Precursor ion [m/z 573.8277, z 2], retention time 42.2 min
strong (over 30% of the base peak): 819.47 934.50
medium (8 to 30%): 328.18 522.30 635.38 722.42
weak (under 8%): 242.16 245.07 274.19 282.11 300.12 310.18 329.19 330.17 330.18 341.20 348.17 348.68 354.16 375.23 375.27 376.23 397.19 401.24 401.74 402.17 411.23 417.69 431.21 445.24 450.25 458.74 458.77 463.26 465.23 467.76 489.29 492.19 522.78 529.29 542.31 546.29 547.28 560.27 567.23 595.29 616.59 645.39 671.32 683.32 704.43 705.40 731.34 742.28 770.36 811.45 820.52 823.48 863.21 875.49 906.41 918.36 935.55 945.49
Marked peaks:
- 819.47: y7
- 934.50: y8
- 522.30: y4
- 722.42: y6
- 328.18: b3
- 635.38: y5
- 467.76: y8^2
- 375.23: y3
- 282.11: int. DPS-18
- 458.74: y8-18^2
- 310.18: b3-18
- 546.29: int. PSLFT
- 401.24: y7-18^2
- 274.19: y2
- 445.24: int. PSLF
- 300.12: int. DPS
Shortlist:
* VIDPSLFTVR | 0.99
Modified residues: none; Calculated monoisotopic mass: 1145.6445 Da; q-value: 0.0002; Protein match: Inosine-uridine nucleoside N-ribohydrolase (CCNA_02698, A0A0H3CBA8); Termini: one end was not made by the enzyme

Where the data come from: Organism: Caulobacter vibrioides NA1000. Caulobacter vibrioides strains with mutated or truncated PcoB (outer membrane copper transporter) and PcoA were compared by proteomics of periplasmic/outer membrane fractions. The study asks how the PcoB N-terminal domain affects PcoA and PcoB abundance and stability. Protease for the digest: trypsin. The peptides were measured on timsTOF Pro.